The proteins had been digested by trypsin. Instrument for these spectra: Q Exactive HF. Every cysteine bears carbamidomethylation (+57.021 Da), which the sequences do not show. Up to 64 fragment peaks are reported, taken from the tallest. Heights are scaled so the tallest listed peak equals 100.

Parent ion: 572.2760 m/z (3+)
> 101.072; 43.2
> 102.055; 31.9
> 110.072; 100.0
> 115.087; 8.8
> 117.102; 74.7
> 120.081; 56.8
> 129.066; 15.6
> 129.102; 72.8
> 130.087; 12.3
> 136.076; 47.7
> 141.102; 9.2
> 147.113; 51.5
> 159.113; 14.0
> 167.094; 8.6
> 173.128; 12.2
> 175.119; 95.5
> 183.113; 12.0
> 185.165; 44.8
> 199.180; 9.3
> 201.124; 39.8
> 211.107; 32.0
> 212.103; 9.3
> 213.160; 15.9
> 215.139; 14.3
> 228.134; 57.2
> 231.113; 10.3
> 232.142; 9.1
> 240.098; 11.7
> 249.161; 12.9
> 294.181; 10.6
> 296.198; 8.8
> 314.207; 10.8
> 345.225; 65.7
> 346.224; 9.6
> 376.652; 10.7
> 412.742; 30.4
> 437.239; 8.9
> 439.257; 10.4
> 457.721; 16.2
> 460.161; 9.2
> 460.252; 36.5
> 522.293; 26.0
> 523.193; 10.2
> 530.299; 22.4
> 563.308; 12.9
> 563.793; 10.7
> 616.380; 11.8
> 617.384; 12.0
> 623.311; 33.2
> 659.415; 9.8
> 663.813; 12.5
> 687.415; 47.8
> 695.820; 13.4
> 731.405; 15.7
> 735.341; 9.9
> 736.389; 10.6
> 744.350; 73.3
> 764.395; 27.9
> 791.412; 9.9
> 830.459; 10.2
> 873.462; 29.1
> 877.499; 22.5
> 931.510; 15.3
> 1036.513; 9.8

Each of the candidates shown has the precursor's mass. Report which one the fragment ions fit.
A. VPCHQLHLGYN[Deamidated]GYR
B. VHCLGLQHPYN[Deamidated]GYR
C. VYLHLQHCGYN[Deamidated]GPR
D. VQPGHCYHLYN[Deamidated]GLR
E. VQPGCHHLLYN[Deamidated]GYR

VQPGHCYHLYN[Deamidated]GLR, candidate D. Matched b and y ions per candidate: 1 for A, 1 for B, 1 for C, 11 for D and 5 for E.

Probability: 99%
Interpreted peaks:
101.072 → imm Q
110.072 → imm H
136.076 → imm Y
175.119 → y(1)
211.107 → b(2)-NH3
228.134 → b(2)
345.225 → y(3)
437.239 → y(7) 2+
460.252 → y(4)
623.311 → y(5)
695.820 → y(11) 2+
736.389 → y(6)
744.350 → y(12) 2+
873.462 → y(7)
1036.513 → y(8)